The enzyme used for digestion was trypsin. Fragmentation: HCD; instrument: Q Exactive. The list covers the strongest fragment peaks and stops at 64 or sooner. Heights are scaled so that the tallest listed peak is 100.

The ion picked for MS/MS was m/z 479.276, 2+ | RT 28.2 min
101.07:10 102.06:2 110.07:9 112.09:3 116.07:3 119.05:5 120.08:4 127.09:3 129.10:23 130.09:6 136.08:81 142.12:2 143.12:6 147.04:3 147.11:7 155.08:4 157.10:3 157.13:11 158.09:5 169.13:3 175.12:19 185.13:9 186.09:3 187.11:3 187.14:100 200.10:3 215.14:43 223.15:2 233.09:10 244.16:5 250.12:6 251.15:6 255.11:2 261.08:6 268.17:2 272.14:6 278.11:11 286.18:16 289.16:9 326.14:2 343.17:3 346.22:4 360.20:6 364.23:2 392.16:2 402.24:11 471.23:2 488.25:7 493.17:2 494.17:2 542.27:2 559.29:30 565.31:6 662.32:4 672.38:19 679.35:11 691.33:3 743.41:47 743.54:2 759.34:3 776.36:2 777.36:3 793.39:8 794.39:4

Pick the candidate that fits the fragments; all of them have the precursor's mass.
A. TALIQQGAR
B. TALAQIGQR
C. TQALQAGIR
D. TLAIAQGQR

(D)
b and y ions that find a matching peak: 4 for A, 4 for B, 1 for C and 8 for D.

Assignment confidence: 0.99
Identified fragments: 175.12 y1+, 360.20 y3+, 488.25 y4+, 559.29 y5+, 672.38 y6+, 743.41 y7+, 215.14 b2+, 286.18 b3+, 158.09 y1-NH3+, 343.17 y3-NH3+, 471.23 y4-NH3+, 542.27 y5-NH3+, 268.17 b3-H2O+, 187.14 a2+, 157.13 int LA-CO, 185.13 int LA, 186.09 int QG, 200.10 int AQ, 101.07 Q immonium, 112.09 R-NH3 immonium
Likely also present: YNNYINR/2 at m/z 478.73, with 278.11 b2+, 289.16 y2+, 392.16 b3+, 402.24 y3+, 565.31 y4+, 679.35 y5+, 793.39 y6+